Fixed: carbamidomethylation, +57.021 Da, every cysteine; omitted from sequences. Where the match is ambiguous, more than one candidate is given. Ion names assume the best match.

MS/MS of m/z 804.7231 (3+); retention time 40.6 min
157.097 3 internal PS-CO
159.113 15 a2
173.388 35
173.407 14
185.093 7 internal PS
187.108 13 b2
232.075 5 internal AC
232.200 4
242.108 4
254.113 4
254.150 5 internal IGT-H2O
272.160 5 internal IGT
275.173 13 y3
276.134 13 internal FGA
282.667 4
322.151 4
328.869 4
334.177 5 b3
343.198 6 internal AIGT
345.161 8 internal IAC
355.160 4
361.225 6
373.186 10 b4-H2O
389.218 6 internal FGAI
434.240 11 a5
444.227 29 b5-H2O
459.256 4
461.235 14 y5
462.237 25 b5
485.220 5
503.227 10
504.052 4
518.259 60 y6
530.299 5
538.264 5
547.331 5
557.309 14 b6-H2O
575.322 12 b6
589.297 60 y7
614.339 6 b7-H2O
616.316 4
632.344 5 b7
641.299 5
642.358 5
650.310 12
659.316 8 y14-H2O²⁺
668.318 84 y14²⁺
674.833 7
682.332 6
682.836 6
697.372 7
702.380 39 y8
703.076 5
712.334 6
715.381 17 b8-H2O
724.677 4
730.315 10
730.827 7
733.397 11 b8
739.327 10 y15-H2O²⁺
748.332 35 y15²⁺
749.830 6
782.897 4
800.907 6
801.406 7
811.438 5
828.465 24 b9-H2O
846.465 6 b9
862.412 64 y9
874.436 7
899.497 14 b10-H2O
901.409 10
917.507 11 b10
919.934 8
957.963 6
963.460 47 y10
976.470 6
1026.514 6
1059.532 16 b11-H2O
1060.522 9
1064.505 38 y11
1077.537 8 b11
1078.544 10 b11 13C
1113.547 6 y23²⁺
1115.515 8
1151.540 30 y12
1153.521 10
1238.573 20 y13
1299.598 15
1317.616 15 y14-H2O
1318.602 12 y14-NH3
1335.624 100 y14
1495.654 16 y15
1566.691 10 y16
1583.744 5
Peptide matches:
- SVFGAIGTIACPSSTTCLAGGQ[+0.9840]GAK, near certain, 98%
Modifications: deamidation on Q22; Theoretical neutral mass: 2411.1461 Da; Protein match: Ycf48-like protein (hcf1361, A0A0D8FWB3); Location: 330-354; Species: Ferrimicrobium acidiphilum; Neutral mass: 2411.147 Da; Order not fixed by the main ion series: S1-V2, G4-A5, G21-Q22, G23-K25

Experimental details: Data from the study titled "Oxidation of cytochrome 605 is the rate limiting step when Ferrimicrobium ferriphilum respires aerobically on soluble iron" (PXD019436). This one is from Ferrimicrobium acidiphilum DSM 19497. The proteins had been digested by trypsin. Note that the data were acquired on Orbitrap Fusion with HCD fragmentation.